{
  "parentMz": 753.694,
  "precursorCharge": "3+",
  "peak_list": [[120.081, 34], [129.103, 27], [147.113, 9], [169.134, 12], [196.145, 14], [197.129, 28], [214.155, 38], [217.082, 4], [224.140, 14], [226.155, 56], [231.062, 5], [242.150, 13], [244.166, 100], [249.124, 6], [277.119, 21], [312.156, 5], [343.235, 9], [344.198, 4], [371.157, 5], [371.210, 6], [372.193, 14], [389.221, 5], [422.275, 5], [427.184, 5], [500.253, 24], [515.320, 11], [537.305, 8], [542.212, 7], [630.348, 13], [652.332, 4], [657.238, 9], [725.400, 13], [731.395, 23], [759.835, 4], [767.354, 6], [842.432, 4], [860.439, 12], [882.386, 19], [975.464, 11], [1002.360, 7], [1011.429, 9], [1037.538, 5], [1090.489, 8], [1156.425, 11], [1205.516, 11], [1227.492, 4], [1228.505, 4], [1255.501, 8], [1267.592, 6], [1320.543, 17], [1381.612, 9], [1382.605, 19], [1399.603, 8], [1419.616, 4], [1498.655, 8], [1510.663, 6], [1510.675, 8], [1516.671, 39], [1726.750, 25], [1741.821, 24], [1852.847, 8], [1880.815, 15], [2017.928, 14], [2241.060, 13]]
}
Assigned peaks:
147.113 → y1
244.166 → y2
343.235 → y3
515.320 → y5
630.348 → y6
731.395 → y7
860.439 → y8
975.464 → y9
1090.489 → y10
1205.516 → y11
1320.543 → y12
1419.616 → y13
1516.671 → y14
1741.821 → y16
2017.928 → y18
242.150 → b2
389.221 → b3
129.103 → y1-H2O
226.155 → y2-H2O
842.432 → y8-H2O
1498.655 → y14-H2O
1852.847 → y17-H2O
224.140 → b2-H2O
371.210 → b3-H2O
372.193 → b3-NH3
500.253 → b4-H2O
725.400 → b6-H2O
1037.538 → b9-NH3
1267.592 → b11-NH3
1382.605 → b12-NH3
1510.675 → b13-H2O
1726.750 → b15-H2O
214.155 → a2
169.134 → int. PV-CO
197.129 → int. PV
217.082 → int. TD
231.062 → int. DD
249.124 → int. FE-CO
277.119 → int. FE
312.156 → int. PVD
422.275 → int. PKPV
427.184 → int. PVDD
537.305 → int. PKPVD
542.212 → int. PVDDD
652.332 → int. PKPVDD
657.238 → int. PVDDDD
120.081 → imm(F)
Candidates, best first: {"QLFEPKPVDDDDETDATVPK": "high, 99%"}
Mods: none
Molecular formula: C98H151N23O38
Backbone bonds with an ion: 16 of 19
Organism: Trichoplusia ni
Precursor neutral mass: 2258.060 Da

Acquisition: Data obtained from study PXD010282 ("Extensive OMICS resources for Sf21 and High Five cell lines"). The study's record names Spodoptera frugiperda and Trichoplusia ni. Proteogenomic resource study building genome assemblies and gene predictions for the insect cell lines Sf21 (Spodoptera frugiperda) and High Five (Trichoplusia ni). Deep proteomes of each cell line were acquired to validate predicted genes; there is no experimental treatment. The sample: strain: High Five; material: cells; extract: tryptic peptides, high pH reversed-phase prefractionated; method: MaxQuant Andromeda peak list, HCD FTMS. The digestion used trypsin. Note that fragments of known charge are reported as if singly charged.